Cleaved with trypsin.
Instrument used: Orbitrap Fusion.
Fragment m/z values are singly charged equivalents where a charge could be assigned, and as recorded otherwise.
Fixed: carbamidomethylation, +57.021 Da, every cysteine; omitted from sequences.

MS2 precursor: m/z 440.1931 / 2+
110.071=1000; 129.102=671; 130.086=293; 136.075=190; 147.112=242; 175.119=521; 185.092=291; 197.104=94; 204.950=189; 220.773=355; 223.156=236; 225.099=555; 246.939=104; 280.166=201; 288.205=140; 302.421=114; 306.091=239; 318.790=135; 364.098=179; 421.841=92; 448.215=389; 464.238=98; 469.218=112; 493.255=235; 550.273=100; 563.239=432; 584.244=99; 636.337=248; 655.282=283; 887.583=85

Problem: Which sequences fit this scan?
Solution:
1) SHADYMR (prob. 0.98)

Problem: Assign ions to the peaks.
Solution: 110.071 Imm-H | 136.075 Imm-Y | 175.119 y1 | 197.104 a2 | 225.099 b2 | 469.218 y3 | 584.244 y4 | 655.282 y5

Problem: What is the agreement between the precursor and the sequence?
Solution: That is an error of +1.3 ppm, since the calculated m/z is 440.1925.

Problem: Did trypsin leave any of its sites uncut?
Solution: No site was missed.